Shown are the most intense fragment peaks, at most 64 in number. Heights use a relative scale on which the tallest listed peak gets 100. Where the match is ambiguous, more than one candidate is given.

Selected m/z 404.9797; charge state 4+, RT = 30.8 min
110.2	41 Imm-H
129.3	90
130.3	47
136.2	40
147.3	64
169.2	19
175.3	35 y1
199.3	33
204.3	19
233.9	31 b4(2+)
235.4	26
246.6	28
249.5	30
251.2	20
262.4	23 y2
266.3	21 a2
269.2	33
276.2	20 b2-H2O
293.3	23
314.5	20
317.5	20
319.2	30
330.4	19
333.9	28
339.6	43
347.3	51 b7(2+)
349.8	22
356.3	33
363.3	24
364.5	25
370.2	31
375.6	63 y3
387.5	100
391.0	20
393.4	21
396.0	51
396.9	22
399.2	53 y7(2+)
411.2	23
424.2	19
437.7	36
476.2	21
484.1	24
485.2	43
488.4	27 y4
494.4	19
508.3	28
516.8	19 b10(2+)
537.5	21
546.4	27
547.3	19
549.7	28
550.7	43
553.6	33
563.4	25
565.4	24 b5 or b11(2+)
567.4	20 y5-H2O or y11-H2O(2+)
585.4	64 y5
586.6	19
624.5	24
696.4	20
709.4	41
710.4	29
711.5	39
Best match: HRDGVAGKPNPLLSR
ID confidence: 99%
Alternatives: -
PTMs: none; Elemental formula: C69H117N25O20; Mass error: -0.6 ppm; Backbone bonds with an ion: 8 of 14; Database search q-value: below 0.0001; Order taken from the database: H1-G4, V5-G7, P9-N10

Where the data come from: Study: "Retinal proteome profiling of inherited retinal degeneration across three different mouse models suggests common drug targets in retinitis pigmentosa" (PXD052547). The sample was taken from Mus musculus. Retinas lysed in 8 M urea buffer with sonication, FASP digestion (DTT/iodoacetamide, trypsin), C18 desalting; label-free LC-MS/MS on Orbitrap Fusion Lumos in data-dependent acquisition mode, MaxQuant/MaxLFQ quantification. Sample details: material: retina; genotype: RhoP23H/WT heterozygous; health: retinitis pigmentosa model (autosomal dominant). Cleavage enzyme: trypsin. Peptides were fragmented with HCD and the spectra were recorded on Orbitrap Fusion Lumos. Expect fragment mass errors of up to 0.5 m/z.